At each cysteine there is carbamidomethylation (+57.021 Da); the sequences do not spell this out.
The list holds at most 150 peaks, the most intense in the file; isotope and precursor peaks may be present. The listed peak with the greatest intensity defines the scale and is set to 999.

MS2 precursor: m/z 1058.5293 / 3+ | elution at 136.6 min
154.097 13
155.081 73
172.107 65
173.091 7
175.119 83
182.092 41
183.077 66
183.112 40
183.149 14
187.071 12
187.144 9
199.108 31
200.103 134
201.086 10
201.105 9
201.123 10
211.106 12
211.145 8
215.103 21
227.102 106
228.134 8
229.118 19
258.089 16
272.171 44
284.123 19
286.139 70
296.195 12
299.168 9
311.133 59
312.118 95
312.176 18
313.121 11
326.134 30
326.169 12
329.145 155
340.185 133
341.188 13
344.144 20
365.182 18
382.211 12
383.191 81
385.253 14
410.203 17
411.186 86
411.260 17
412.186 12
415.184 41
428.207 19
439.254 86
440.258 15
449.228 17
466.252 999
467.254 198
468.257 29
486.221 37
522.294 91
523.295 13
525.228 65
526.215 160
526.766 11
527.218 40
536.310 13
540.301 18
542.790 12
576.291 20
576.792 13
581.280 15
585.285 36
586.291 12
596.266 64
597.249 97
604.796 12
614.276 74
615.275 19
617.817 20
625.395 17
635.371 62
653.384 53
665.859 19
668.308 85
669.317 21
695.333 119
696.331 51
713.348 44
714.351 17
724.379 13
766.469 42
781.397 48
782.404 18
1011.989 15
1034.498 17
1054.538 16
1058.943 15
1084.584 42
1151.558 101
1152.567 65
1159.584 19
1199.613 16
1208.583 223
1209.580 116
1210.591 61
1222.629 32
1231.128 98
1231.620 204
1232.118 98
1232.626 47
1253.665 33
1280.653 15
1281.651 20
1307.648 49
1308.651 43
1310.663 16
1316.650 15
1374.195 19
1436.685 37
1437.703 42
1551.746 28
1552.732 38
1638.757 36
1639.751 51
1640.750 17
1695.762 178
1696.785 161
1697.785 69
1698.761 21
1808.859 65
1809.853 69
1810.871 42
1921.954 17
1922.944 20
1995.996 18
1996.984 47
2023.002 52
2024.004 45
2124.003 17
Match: QAEVDAVPELVTLLGSDEVGPCLISDPGHR - 99%
PTMs: only the fixed ones | Monoisotopic mass: 3172.5710 Da | Explained intensity: 83% | Cleavages seen: 21 of 29
Peak annotations: int(GP) 155.081 | a2 172.107 | int(AE-CO) 173.091 | y1 175.119 | b2-H2O 182.092 | b2-NH3 183.077 | int(VT-H2O) 183.112 | int(DA) 187.071 | int(PE-CO) 199.108 | b2 200.103 | int(AE) 201.086 | b2 13C 201.105 | int(VT) 201.123 | int(EV-H2O) 211.106 | int(VD) 215.103 | int(PE) 227.102 | int(EV) 229.118 | int(PC) 258.089 | int(VDA) 286.139 | b3-H2O 311.133 | b3-NH3 312.118 | y2 312.176 | b3-NH3 13C 313.121 | int(EVD-H2O) 326.134 | int(VPE) 326.169 | b3 329.145 | int(PEL) 340.185 | int(PEL) 13C 341.188 | int(EVD) 344.144 | int(DAVP) 383.191 | b4-H2O 410.203 | b4-NH3 411.186 | b4-NH3 13C 412.186 | int(AEVD) 415.184 | b4 428.207 | int(VPEL) 439.254 | int(VPEL) 13C 440.258 | y4-NH3 449.228 | y4 466.252 | y4 13C 467.254 | y4 13C2 468.257 | b5-H2O 525.228 | b5-NH3 526.215 | b5-NH3 13C 527.218 | int(PELVT) 540.301 | y10 2+ 576.291 | y10 2+ 13C 576.792 | y5 581.280 | b6-H2O 596.266 | b6-NH3 597.249 | y11 2+ 604.796 | b6 614.276 | b6 13C 615.275 | int(PELVTL) 653.384 | y6 668.308 | y6 13C 669.317 | b7-H2O 695.333 | b7-H2O 13C 696.331 | b7 713.348 | b7 13C 714.351 | y7 781.397 | y7 13C 782.404 | y19 2+ 1011.989 | b10-H2O 1034.498 | y10 1151.558 | y10 13C 1152.567 | y11 1208.583 | y11 13C 1209.580 | y11 13C2 1210.591 | y23-NH3 2+ 1222.629 | y23 2+ 1231.128 | y23 2+ 13C 1231.620 | y23 2+ 13C2 1232.118 | y23 2+ 13C3 1232.626 | y24 2+ 1280.653 | y12 1307.648 | y12 13C 1308.651 | y13 1436.685 | y14 1551.746 | y15 1638.757 | y15 13C 1639.751 | y15 13C2 1640.750 | y16 1695.762 | y17 1808.859 | y17 13C 1809.853 | y17 13C2 1810.871 | y18 1921.954 | y18 13C 1922.944 | b20 2023.002 | b20 13C 2024.004

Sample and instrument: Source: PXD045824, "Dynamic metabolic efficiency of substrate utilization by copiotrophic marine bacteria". Organisms in this study: Alteromonas macleodii and Ruegeria pomeroyi DSS-3. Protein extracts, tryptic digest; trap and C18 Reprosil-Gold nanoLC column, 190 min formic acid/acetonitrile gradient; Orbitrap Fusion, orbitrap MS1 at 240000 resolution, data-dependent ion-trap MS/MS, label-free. Enzyme: trypsin. Spectra were acquired on Orbitrap Fusion.